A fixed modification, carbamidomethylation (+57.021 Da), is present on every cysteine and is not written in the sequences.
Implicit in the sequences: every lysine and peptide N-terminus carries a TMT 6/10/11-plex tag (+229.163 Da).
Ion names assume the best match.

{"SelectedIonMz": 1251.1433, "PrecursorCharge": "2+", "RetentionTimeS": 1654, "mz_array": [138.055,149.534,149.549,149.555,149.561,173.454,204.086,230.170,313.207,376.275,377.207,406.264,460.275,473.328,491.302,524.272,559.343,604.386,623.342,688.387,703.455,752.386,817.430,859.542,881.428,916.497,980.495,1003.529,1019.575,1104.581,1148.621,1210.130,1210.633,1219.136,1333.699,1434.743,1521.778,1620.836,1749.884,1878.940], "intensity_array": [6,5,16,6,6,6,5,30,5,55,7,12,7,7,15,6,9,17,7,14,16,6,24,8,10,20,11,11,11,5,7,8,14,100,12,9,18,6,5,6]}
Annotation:
376.275,y1
491.302,y2
604.386,y3
703.455,y4
859.542,y6
1019.575,y7
1148.621,y8
1333.699,y10
1434.743,y11
1521.778,y12
1620.836,y13
1749.884,y14
1878.940,y15
377.207,b1
524.272,b2
623.342,b3
752.386,b4
881.428,b5
980.495,b6
460.275,b2-CH4SO
559.343,b3-CH4SO
688.387,b4-CH4SO
817.430,b5-CH4SO
916.497,b6-CH4SO
1003.529,b7-CH4SO
1104.581,b8-CH4SO
1219.136,precursor-CH4SO(2+)
230.170,intact tag
Candidates:
1) M(ox)FVEEVSTGQECGVVLDK (confident, 99%)
Precursor error: +5.0 ppm | Bond coverage: 15 of 17 | From protein: Alanine--tRNA ligase, cytoplasmic (AARS1, P49588) | Taxon: Homo sapiens | Measured neutral mass: 2500.272 Da

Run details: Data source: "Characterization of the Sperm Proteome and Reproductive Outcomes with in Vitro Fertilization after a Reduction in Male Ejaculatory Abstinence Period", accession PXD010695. The material is from Homo sapiens. Sample conditions: material: sperm from semen; clinical group: normal. The proteins had been digested by trypsin. Measured on Orbitrap Fusion (HCD).